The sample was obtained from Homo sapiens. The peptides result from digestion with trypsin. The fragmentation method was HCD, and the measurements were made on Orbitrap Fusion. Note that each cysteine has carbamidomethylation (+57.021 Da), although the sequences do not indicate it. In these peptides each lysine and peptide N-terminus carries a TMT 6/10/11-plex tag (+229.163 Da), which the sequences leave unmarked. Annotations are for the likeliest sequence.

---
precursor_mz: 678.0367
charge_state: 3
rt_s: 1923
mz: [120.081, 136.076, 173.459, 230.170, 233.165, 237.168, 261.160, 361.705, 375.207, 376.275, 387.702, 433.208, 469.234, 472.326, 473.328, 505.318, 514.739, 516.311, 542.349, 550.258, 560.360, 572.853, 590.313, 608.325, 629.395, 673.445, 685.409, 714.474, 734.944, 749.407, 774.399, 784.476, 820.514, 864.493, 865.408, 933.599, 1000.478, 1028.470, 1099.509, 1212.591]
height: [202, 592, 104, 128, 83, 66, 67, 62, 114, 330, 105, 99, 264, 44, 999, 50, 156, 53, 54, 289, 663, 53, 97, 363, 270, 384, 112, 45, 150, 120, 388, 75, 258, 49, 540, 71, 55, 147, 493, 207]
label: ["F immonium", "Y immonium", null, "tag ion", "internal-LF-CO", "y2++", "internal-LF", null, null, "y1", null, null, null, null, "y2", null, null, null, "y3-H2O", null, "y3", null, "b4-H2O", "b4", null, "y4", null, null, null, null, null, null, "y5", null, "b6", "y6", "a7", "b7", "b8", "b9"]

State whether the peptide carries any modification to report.
No modifications to list.

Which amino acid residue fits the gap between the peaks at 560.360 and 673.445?
The gap amounts to 113.085; the matching residue is leucine or isoleucine (L/I) at residue mass 113.084.

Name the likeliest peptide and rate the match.
AYGSPCYALFLSPK
Certainty: 0.99